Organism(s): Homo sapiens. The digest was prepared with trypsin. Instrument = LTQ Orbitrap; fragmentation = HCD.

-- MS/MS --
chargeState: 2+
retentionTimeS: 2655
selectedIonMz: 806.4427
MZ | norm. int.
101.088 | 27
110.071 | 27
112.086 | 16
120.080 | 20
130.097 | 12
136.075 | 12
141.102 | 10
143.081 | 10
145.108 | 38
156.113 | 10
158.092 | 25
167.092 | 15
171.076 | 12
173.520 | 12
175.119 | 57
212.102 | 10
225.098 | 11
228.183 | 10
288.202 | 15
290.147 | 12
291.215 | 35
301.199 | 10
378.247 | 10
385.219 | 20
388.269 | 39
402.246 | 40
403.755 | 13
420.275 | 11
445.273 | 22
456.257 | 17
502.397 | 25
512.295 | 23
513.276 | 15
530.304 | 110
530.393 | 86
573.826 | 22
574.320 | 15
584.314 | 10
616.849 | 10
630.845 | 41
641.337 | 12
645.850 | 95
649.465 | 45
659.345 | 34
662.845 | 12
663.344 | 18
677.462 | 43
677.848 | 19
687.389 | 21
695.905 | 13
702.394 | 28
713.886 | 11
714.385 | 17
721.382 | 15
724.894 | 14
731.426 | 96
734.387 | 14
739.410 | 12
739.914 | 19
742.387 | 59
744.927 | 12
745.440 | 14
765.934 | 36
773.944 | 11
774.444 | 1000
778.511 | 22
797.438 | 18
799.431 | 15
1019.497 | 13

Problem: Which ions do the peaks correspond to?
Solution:
m/z 112.086: imm(R-NH3)
m/z 120.080: imm(F)
m/z 145.108: whole tag
m/z 158.092: y1-NH3
m/z 175.119: y1
m/z 288.202: y2
m/z 385.219: y3-NH3
m/z 402.246: y3
m/z 502.397: a2
m/z 512.295: y4-H2O
m/z 513.276: y4-NH3
m/z 530.304: y4
m/z 530.393: b2
m/z 641.337: y5-H2O
m/z 645.850: y9-CH4SO 2+
m/z 649.465: a3
m/z 659.345: y5
m/z 662.845: b8 2+
m/z 663.344: b8 2+ isotope
m/z 677.462: b3
m/z 677.848: y9 2+
m/z 742.387: y6-CH4SO
m/z 774.444: precursor-CH4SO 2+
m/z 797.438: precursor-H2O 2+

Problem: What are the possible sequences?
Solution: [iTRAQ4plex]-IK[iTRAQ4plex]FEM[Oxidation]EQNLR
Probability correct: 99%